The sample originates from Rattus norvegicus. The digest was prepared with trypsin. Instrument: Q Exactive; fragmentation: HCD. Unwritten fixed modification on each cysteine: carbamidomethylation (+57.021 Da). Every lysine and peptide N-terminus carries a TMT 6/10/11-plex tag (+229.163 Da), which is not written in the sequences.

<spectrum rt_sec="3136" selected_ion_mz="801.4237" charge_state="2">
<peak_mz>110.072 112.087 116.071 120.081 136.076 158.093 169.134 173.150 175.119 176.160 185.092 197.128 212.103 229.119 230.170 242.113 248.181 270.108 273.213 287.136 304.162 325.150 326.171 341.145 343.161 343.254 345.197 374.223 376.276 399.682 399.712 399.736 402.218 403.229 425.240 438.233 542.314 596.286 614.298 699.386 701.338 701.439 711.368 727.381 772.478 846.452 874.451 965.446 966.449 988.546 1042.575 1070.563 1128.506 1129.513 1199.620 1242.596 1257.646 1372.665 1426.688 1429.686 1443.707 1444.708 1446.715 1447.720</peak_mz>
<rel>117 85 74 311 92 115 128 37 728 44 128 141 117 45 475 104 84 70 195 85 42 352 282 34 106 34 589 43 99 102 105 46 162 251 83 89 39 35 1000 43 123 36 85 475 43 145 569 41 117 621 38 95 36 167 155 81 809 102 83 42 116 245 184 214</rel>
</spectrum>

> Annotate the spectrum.
112.087 [immonium R-17], 120.081 [immonium F], 158.093 [y1-17], 169.134 [internal PV-28], 175.119 [y1], 197.128 [internal PV], 229.119 [internal DI], 230.170 [intact tag], 270.108 [internal GPD], 287.136 [y2-17], 304.162 [y2], 326.171 [internal PDI], 345.197 [b1], 374.223 [a2], 402.218 [b2], 403.229 [y3], 425.240 [internal PVEV], 438.233 [y7^2], 596.286 [b4-18], 614.298 [b4], 699.386 [a5], 711.368 [y6-17], 727.381 [b5], 846.452 [a6], 874.451 [b6], 988.546 [y8], 1042.575 [a8], 1070.563 [b8], 1199.620 [b9], 1257.646 [y11]

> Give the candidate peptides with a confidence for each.
DGPDIFPVEVER, 0.99